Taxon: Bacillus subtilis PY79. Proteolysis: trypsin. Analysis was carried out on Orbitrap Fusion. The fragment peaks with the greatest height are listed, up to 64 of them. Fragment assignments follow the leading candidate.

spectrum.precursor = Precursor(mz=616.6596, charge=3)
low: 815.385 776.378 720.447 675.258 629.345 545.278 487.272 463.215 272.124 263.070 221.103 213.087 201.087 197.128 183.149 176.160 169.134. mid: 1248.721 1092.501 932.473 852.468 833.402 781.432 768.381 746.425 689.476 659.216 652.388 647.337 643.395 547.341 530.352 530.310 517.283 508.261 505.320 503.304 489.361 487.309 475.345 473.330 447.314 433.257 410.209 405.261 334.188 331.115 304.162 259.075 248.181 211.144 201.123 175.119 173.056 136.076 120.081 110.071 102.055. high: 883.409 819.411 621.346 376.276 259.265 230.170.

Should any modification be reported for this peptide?
Yes, this peptide carries a TMT 6/10/11-plex tag on the N-terminus, oxidation on M4 and a TMT 6/10/11-plex tag on K11.

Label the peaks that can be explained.
102.055 is immonium E, 120.081 is immonium F, 136.076 is immonium Y, 230.170 is intact tag, 376.276 is y1+, 487.309 is y2-H2O+, 505.320 is y2+, 508.261 is b2+, 621.346 is b3+, 652.388 is y3+, 768.381 is b4+, 781.432 is y4+, 819.411 is b5-CH4SO+, 852.468 is y5+, 883.409 is b5+

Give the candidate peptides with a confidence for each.
[+229.1629]-YDIM[+15.9949]DIAEFEK[+229.1629]
Est. probability: 0.90

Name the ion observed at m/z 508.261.
The ion b2+ gives the peak at m/z 508.261; it corresponds to the first 2 residues (YD), charge 1+.

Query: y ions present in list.
y1, y2, y3, y4 and y5.